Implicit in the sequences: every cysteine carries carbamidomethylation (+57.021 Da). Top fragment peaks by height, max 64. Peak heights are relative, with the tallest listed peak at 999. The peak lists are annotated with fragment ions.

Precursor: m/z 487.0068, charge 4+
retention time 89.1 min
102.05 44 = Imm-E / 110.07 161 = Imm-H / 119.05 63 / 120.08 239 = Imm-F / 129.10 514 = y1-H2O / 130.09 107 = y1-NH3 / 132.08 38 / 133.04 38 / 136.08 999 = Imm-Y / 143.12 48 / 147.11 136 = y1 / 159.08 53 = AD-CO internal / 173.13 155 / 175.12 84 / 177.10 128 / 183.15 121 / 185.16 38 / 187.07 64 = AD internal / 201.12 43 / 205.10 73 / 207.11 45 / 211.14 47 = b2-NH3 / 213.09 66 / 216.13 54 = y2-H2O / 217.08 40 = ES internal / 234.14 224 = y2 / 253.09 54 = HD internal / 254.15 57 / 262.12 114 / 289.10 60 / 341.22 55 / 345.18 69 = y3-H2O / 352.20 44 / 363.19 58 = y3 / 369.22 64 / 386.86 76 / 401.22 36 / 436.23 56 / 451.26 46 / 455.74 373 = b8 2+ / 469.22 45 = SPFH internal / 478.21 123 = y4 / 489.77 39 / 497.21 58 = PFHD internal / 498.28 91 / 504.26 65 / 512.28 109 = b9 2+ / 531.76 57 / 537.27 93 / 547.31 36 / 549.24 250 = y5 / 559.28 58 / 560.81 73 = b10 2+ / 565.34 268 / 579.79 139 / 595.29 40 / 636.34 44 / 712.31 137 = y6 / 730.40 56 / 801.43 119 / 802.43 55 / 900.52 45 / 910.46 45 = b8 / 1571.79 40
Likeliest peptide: KVVSPFHDIPLYADESK (almost certain)
Modified residues: none
Molecular formula: C90H137N21O27
Precursor mass error: -0.6 ppm
Matched intensity: 59%
Backbone bonds with an ion: 9 of 16
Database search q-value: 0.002
Protein match: Inorganic pyrophosphatase (DASC09_063420, A0AAV5QVN7)
Location: 25-41
Measured neutral mass: 1943.998 Da
Residues whose order the peaks leave open: K1-D8

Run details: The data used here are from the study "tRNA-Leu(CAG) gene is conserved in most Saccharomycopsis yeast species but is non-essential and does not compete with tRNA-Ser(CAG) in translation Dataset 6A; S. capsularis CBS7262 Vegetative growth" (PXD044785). Sampled organism(s): Saccharomycopsis capsularis. Conditions of this sample: strain: CBS7262; material: cells; time: vegetative growth, 3 days; medium: YPD agar. Proteolysis: trypsin. The mass spectrometer used was Q Exactive, with HCD as the fragmentation method.